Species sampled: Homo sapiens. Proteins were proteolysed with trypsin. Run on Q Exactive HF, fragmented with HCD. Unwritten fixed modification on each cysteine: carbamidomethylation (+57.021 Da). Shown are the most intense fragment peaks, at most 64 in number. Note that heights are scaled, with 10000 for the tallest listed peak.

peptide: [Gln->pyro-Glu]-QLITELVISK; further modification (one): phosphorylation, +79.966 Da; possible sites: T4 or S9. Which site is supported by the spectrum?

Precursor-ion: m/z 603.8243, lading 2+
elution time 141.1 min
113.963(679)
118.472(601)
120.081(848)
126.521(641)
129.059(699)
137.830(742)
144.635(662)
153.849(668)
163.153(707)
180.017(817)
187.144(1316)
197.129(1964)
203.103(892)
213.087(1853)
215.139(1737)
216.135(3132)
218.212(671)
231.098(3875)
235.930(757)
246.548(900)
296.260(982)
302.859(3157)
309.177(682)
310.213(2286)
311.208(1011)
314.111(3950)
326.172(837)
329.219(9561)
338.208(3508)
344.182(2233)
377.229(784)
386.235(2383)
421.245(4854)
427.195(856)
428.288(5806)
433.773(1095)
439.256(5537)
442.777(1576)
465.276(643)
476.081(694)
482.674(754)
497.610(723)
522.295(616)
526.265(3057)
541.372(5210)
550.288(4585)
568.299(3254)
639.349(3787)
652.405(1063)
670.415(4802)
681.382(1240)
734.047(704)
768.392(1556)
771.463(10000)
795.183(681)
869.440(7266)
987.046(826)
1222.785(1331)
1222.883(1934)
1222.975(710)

S9 accounts for y2 at 314.111, b4 at 439.256 and y5 at 639.349, which T4 cannot do. The site is S9, and the peptide is written [Gln->pyro-Glu]-QLITELVIS[Phospho]K.

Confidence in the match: very strong
Annotation: 187.144 (int. IT-CO), 197.129 (a2), 203.103 (int. TE-CO), 213.087 (int. TE-H2O), 215.139 (int. IT), 216.135 (y2-H3PO4), 231.098 (int. TE), 310.213 (a3), 314.111 (y2), 326.172 (int. ITE-H2O), 329.219 (y3-H3PO4), 338.208 (b3), 344.182 (int. ITE), 386.235 (y7-H3PO4++), 421.245 (b4-H2O), 427.195 (y3), 428.288 (y4-H3PO4), 439.256 (b4), 442.777 (y8-H3PO4++), 526.265 (y4), 541.372 (y5-H3PO4), 550.288 (b5-H2O), 568.299 (b5), 639.349 (y5), 670.415 (y6-H3PO4), 681.382 (b6), 768.392 (y6), 771.463 (y7-H3PO4), 869.440 (y7)